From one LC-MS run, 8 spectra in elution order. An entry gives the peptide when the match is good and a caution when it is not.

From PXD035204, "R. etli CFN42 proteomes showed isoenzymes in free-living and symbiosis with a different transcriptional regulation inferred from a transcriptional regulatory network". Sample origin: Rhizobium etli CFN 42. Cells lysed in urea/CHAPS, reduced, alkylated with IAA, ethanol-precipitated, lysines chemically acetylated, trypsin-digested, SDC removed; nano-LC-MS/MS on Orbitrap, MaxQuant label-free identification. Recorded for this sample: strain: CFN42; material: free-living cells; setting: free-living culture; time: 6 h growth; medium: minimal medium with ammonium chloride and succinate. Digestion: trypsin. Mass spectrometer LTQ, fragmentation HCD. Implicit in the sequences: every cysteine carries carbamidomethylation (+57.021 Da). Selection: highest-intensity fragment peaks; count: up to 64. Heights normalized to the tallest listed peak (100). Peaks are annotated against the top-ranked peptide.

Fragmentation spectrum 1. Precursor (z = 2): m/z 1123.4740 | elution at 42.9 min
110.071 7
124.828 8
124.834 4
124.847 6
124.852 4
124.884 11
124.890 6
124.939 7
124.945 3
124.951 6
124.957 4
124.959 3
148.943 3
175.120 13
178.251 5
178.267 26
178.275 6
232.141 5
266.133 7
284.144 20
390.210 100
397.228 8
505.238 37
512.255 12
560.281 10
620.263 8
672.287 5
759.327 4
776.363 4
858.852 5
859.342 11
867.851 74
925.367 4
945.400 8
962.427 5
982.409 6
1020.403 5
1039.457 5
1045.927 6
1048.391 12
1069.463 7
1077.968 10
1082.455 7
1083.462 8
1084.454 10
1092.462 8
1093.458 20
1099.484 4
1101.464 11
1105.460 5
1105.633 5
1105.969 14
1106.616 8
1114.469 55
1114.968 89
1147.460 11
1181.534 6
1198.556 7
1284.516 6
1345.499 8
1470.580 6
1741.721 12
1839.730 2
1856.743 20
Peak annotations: nothing assigned
Likeliest peptide: no confident match

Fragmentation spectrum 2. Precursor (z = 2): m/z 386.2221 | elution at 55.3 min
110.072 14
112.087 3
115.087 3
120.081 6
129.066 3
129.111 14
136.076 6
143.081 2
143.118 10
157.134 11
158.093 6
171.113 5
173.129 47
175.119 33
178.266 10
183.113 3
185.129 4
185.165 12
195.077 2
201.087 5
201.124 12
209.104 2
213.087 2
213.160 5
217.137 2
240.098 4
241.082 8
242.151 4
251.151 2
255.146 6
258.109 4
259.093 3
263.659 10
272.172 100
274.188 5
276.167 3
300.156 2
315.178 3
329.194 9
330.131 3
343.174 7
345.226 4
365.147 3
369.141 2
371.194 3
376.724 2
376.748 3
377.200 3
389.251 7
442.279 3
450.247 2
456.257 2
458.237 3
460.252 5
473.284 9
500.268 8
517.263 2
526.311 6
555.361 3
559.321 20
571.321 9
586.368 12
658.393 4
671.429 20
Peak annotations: nothing assigned
Likeliest peptide: none found

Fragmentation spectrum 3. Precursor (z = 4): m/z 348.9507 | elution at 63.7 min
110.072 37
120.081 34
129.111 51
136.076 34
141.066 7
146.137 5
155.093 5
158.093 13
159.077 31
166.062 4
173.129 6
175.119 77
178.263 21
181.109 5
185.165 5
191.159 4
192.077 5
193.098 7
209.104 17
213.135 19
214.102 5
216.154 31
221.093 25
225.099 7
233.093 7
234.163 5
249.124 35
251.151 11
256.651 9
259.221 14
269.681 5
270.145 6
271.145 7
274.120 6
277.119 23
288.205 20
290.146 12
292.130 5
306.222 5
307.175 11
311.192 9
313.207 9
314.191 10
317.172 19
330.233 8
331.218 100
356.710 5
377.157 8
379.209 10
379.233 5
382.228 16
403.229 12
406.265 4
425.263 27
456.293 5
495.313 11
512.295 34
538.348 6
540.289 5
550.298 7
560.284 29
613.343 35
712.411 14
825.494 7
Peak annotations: nothing assigned
Likeliest peptide: no confident match

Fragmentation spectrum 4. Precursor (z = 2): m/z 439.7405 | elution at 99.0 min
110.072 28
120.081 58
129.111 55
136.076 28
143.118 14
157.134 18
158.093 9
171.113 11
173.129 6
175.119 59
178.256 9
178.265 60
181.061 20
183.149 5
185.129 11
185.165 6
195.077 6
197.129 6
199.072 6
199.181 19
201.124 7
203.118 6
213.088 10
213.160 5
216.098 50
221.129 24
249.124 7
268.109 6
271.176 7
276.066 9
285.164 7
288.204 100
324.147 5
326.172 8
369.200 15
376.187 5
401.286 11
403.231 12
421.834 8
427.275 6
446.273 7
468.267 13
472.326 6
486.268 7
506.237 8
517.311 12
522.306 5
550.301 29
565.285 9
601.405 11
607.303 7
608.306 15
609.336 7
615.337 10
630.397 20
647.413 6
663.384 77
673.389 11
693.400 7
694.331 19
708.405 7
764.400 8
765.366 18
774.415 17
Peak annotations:
m/z 120.081: imm. F
m/z 158.093: y1-NH3
m/z 175.119: y1
m/z 199.072: b2-NH3
m/z 216.098: b2
m/z 271.176: y2-NH3
m/z 288.204: y2
m/z 376.187: internal LFD
m/z 403.231: y3
m/z 550.301: y4
m/z 663.384: y5
m/z 774.415: y6-NH3
Likeliest peptide: SQLFDLR
Est. probability: 90%
Competing matches: none found
Intensity explained: 40% | Bonds covered: 5 of 6 | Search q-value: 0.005 | Protein match: Glycerol kinase protein (glpKch1, Q2K7L0) | Position in protein: 179-185 | Species: Rhizobium etli

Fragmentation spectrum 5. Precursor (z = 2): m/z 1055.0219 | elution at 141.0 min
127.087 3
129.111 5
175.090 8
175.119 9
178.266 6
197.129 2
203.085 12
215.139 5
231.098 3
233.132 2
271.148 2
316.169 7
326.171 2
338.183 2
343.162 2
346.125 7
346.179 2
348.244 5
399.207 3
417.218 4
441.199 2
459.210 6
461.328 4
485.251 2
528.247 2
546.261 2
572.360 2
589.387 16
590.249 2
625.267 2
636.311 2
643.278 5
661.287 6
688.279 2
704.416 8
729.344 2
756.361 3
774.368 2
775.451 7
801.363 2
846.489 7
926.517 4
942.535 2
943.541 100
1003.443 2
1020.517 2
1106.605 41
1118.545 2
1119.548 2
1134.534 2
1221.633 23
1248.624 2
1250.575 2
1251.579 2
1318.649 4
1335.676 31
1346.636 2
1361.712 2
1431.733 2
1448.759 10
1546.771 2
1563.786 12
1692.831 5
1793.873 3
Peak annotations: nothing assigned
Likeliest peptide: not identified

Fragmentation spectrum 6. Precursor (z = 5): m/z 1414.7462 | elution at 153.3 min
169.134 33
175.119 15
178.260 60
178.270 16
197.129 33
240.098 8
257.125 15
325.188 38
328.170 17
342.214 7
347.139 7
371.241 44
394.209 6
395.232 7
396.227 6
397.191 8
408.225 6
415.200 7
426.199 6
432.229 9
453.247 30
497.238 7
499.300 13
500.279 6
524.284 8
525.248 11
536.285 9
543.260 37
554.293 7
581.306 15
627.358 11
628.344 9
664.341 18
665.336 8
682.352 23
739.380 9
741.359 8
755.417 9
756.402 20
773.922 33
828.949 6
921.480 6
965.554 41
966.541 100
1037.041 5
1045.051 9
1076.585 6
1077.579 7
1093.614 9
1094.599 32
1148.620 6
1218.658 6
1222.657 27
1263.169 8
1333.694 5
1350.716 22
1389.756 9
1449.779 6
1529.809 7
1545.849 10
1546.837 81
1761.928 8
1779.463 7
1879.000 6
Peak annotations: nothing assigned
Likeliest peptide: unknown

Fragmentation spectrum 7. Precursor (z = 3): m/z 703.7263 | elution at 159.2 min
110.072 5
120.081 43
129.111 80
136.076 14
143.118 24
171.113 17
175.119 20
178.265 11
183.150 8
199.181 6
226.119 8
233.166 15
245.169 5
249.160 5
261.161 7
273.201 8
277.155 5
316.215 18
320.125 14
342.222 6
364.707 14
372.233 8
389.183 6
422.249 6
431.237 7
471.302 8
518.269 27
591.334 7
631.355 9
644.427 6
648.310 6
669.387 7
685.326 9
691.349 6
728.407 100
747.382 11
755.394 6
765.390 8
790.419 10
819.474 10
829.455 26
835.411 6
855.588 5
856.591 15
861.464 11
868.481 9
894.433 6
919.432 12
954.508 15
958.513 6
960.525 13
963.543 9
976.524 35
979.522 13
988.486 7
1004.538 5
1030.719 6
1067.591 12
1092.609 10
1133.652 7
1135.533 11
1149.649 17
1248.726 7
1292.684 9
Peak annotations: nothing assigned
Likeliest peptide: no reliable match

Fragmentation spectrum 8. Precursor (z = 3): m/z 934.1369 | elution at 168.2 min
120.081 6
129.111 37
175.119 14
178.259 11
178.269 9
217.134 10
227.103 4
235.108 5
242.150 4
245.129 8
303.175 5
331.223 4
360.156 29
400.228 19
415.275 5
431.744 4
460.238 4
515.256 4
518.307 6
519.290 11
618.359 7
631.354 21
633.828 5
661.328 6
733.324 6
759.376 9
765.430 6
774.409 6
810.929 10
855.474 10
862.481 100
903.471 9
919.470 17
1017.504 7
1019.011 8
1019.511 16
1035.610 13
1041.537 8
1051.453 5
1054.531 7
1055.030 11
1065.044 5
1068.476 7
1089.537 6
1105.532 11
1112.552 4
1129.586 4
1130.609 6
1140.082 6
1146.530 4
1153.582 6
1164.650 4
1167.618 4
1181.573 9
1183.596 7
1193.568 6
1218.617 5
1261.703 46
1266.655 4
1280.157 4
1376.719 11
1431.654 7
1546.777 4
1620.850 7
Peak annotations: nothing assigned
Likeliest peptide: unidentified